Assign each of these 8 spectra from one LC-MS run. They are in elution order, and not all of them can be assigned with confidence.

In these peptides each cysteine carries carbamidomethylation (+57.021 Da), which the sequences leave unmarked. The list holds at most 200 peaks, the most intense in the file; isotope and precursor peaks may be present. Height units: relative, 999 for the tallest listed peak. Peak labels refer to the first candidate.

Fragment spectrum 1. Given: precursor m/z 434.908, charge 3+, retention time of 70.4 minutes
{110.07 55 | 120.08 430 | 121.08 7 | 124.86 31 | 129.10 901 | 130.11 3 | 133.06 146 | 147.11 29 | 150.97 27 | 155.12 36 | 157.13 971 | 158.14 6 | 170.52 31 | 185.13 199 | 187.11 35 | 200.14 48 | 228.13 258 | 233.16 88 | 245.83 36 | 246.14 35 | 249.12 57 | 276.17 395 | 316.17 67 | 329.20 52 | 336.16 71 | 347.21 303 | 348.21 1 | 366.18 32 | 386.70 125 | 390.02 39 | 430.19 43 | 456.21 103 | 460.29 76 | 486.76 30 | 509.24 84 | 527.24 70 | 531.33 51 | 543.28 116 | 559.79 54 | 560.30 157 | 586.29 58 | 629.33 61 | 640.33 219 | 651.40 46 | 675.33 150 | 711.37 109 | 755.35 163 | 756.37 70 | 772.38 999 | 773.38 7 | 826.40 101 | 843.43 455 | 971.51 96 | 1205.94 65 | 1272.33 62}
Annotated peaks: {"120.08": "imm(F)", "121.08": "imm(F) 13C", "133.06": "y1", "157.13": "a2", "158.14": "a2 13C", "185.13": "b2", "200.14": "internal KA", "228.13": "y2-H2O", "246.14": "y2", "276.17": "internal FK", "347.21": "internal FKA", "348.21": "internal FKA 13C", "386.70": "y7(2+)", "430.19": "internal N[Deamidated]DKA", "456.21": "internal PN[Deamidated]DK", "460.29": "b4", "527.24": "internal PN[Deamidated]DKA", "531.33": "b5", "543.28": "y5-NH3", "559.79": "y10(2+)", "560.30": "y5", "640.33": "internal PN[Deamidated]DKAL", "675.33": "y6", "755.35": "y7-NH3", "772.38": "y7", "773.38": "y7 13C", "826.40": "y8-NH3", "843.43": "y8", "971.51": "y9"}
Sequence: ALFKAPN[Deamidated]DKALN (confidence 0.99)
Share of listed intensity explained: 73%

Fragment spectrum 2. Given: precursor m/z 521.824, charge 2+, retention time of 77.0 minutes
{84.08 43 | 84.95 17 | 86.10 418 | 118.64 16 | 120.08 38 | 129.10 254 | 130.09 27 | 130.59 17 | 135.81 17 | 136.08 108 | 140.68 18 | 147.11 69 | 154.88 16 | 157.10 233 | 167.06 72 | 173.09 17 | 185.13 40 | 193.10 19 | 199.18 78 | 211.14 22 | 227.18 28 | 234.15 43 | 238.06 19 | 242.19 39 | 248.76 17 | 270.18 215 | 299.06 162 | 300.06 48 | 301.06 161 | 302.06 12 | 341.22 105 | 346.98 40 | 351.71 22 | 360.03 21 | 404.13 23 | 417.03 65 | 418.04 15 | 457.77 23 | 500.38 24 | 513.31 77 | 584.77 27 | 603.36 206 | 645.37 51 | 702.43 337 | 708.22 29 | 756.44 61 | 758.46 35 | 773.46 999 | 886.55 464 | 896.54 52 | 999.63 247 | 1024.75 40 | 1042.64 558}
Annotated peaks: {"84.08": "imm(K-NH3)", "86.10": "imm(L/I)", "129.10": "a1", "130.09": "y1-NH3", "147.11": "y1", "157.10": "b1", "185.13": "internal IA", "234.15": "y2", "242.19": "a2", "270.18": "b2", "341.22": "b3", "513.31": "p-NH3(2+)", "603.36": "y5", "702.43": "y6", "756.44": "y7-NH3", "773.46": "y7", "886.55": "y8", "896.54": "b8", "1042.64": "p"}
Sequence: [Carbamyl]-LIAVNRVSK (confidence 0.85)
Share of listed intensity explained: 73%

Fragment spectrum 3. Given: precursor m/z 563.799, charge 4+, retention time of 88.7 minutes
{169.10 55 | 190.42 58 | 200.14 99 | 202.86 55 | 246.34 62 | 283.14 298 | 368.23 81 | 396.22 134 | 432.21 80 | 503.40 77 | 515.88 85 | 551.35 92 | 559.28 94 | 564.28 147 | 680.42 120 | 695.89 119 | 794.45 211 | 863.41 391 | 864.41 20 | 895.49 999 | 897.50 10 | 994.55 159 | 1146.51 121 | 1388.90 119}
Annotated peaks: {"169.10": "internal PA", "283.14": "internal PAN", "396.22": "internal PANI", "432.21": "b7(2+)", "551.35": "y4", "794.45": "y7", "863.41": "b7", "864.41": "b7 13C", "895.49": "y8", "994.55": "y9"}
Sequence: FGDKWTQPANIVTN[Deamidated]GAYKLK (confidence 0.85)
Share of listed intensity explained: 66%

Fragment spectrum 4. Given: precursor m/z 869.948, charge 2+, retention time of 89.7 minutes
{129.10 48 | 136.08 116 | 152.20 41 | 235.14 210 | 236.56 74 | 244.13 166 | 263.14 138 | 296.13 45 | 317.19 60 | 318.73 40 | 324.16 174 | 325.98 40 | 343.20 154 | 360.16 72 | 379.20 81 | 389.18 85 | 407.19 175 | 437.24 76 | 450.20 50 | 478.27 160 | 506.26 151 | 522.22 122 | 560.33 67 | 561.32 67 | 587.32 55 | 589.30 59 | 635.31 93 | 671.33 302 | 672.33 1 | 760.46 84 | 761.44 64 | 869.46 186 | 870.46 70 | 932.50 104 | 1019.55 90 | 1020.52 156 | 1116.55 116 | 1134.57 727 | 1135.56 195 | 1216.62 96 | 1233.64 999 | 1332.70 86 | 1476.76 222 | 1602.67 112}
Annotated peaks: {"129.10": "y1-H2O", "136.08": "imm(Y)", "235.14": "a2", "244.13": "internal SGV", "263.14": "b2", "343.20": "internal SGVV", "379.20": "a4", "389.18": "b4-H2O", "407.19": "b4", "478.27": "a5", "506.26": "b5", "561.32": "y5", "587.32": "b6-H2O", "761.44": "y7", "1020.52": "y10", "1116.55": "y11-H2O", "1134.57": "y11", "1233.64": "y12", "1332.70": "y13", "1476.76": "y15"}
Sequence: VYSGVVNSGDTVLN[Deamidated]SVK (confidence 0.45); alternatively VYSGVVN[Deamidated]SGDTVLNSVK (confidence 0.35)
These differ only in where the modification sits.

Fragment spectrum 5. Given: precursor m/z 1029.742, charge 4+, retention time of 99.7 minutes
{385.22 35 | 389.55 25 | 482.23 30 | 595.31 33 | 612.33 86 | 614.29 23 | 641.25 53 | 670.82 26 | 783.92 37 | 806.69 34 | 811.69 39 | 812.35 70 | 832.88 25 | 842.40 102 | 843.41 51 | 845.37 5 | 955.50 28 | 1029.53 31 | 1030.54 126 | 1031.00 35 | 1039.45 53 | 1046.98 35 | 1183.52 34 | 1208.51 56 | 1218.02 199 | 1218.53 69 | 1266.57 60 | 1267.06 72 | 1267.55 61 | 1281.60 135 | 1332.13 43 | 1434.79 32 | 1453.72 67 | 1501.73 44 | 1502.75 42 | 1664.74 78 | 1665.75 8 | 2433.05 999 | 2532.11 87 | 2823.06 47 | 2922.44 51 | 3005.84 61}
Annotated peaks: {"385.22": "y3", "595.31": "b6-NH3", "612.33": "b6", "614.29": "y5", "811.69": "y22(3+)", "832.88": "y15(2+)", "845.37": "y7", "1039.45": "y9", "1208.51": "y22-NH3(2+)", "1266.57": "y23(2+)", "1453.72": "b14-H2O", "1664.74": "y15", "1665.75": "y15 13C", "2433.05": "y22", "2532.11": "y23"}
Sequence: IINN[Deamidated]GVPADNFTLTIVPNDQADQPDSQVVGHCANDTHK (confidence 0.50); alternatively IIN[Deamidated]NGVPADNFTLTIVPNDQADQPDSQVVGHCANDTHK (confidence 0.10)

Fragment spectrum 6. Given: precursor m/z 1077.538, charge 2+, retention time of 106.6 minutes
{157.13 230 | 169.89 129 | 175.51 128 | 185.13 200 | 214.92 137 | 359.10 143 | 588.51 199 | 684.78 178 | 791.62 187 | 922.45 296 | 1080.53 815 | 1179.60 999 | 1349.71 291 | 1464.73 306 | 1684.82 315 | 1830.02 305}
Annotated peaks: {"157.13": "a2", "185.13": "b2", "1080.53": "y11", "1179.60": "y12", "1349.71": "y14", "1464.73": "y15", "1684.82": "y17"}
Sequence: ALVDAGYDGIVSAGVGN[Deamidated]GNLYK (confidence 0.65); alternatively ALVDAGYDGIVSAGVGNGN[Deamidated]LYK (confidence 0.15)
These differ only in where the modification sits.

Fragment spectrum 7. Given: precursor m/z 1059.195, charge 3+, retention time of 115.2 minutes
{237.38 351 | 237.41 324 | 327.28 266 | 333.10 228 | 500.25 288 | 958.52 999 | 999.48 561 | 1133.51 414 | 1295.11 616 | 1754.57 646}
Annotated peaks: {"958.52": "y9", "999.48": "b11"}
Sequence: AAAQQTSGVNAAMAYGTDGPVAALGLQTLSDPK via the M+1 peak (confidence 0.55)

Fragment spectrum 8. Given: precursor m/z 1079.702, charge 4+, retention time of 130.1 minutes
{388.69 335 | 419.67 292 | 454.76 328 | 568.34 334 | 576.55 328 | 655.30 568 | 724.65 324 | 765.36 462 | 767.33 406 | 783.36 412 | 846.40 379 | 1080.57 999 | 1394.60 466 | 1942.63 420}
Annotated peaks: {"655.30": "y6", "765.36": "y7-H2O", "767.33": "b7", "783.36": "y7"}
Sequence: DGEHQTVMM[Oxidation]GWTGDNGDPDNFFATLFSCDAAQQGSNYSK via the M+1 peak (confidence 0.30); alternatively DGEHQTVM[Oxidation]MGWTGDNGDPDNFFATLFSCDAAQQGSNYSK via the M+1 peak (confidence 0.20)
These differ only in where the modification sits.

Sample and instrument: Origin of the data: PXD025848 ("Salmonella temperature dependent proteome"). Species: Salmonella enterica subsp. enterica serovar Typhimurium str. 14028S. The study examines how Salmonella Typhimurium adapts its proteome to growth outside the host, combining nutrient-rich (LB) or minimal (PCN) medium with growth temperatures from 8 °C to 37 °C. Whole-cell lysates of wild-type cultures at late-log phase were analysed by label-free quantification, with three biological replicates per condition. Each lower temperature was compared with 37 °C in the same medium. Peptides were produced with trypsin as the protease. Acquisition instrument: Q Exactive.